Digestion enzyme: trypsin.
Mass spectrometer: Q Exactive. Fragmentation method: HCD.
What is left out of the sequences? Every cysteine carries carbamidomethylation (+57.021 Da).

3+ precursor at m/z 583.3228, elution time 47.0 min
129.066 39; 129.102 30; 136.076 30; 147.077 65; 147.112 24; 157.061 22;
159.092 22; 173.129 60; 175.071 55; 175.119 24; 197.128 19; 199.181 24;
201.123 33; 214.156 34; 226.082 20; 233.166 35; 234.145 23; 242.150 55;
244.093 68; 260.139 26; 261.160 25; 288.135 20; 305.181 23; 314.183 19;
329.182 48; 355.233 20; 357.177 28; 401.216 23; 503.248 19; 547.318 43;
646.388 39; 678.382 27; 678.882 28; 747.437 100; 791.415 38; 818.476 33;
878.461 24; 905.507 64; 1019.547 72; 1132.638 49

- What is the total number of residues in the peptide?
  Number of residues: 16.

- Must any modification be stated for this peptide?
  Modified: yes (a diglycine remnant of ubiquitin on K13).

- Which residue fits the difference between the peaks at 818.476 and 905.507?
  Peak-to-peak difference 87.031; matches serine (S), residue mass 87.032.

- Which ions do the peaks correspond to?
  - y6, 747.437
- y9, 1019.547
- b3-H2O, 244.093
- a2, 147.077
- y8, 905.507
- int. SI-CO, 173.129
- int. IQ, 242.150
- b2, 175.071
- y10, 1132.638
- int. SIQ, 329.182
- y4, 547.318
- y5, 646.388
- int. IQ-CO, 214.156
- y7, 818.476
- int. SI, 201.123
- y1-H2O, 129.102
- y12-NH3^2+, 678.882
- b4-H2O, 357.177
- y12-H2O^2+, 678.382
- y1, 147.112
- y2, 234.145
- int. K[GG]AS, 401.216
- y3, 305.181
- b2-H2O, 157.061
- int. IQI, 355.233
- b5, 503.248
- int. K[GG]A, 314.183

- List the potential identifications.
  SSSIQILNSATVK[GG]ASK
Confidence: near certain, 99%

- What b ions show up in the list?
  b2 and b5.

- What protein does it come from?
  AI607873 protein (Ifi207, B2RWU7), residues 436 to 451.